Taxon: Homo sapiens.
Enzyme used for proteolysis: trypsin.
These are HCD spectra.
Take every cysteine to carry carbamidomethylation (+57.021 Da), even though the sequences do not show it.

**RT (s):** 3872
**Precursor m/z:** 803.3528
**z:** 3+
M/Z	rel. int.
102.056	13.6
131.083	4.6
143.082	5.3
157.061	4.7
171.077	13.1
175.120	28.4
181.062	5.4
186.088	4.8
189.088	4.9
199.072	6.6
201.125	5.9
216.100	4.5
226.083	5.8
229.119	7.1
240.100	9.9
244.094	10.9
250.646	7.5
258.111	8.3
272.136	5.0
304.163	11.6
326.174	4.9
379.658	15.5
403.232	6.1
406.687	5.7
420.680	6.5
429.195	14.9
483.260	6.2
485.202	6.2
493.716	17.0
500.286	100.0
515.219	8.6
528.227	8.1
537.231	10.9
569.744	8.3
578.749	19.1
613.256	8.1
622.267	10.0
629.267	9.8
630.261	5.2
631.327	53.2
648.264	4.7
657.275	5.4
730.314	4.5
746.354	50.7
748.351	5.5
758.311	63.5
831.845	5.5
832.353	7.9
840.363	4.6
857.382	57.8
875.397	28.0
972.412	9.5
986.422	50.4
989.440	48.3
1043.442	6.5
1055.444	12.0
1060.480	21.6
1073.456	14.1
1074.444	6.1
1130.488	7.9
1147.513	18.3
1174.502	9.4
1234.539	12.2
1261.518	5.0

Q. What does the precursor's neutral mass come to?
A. 2407.037 Da, found by subtracting 1.00728 from the m/z and multiplying the difference by 3.

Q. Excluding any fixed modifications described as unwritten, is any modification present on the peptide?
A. No modifications to list.

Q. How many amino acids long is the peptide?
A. A total of 21 residues.

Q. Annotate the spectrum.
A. 175.120 -> y1 +R | 304.163 -> y2 +E | 403.232 -> y3 +V | 500.286 -> y4 +P | 250.646 -> y4++ | 631.327 -> y5 +M | 746.354 -> y6 +D | 875.397 -> y7 +E | 989.440 -> y8 +N | 1060.480 -> y9 +A | 1147.513 -> y10 +S | 1234.539 -> y11 +S | 272.136 -> b2 +DR | 515.219 -> b4 +NE | 629.267 -> b5 +N | 758.311 -> b6 +E | 379.658 -> b6++ | 857.382 -> b7 +V | 429.195 -> b7++ | 986.422 -> b8 +E | 493.716 -> b8++ | 1073.456 -> b9 +S | 537.231 -> b9++ | 1174.502 -> b10 +T | 831.845 -> b15++ | 483.260 -> y4-NH3 | 972.412 -> y8-NH3 | 1043.442 -> y9-NH3 | 1130.488 -> y10-NH3 | 420.680 -> b7-NH3++ | 485.202 -> b8-NH3++ | 1055.444 -> b9-H2O | 528.227 -> b9-H2O++ | 578.749 -> b10-H2O++ | 622.267 -> b11-H2O++ | 730.314 -> a6 | 171.077 -> int ST-H2O | 186.088 -> int AN | 189.088 -> int ST | 201.125 -> int EV-CO | 216.100 -> int NE-CO | 226.083 -> int NE-H2O | 229.119 -> int EV | 244.094 -> int NE | 326.174 -> int PVE | 102.056 -> imm. E | 832.353 -> b15++ iso1

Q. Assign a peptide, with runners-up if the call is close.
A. {"DRNENEVESTSSANEDMPVER": "99%"}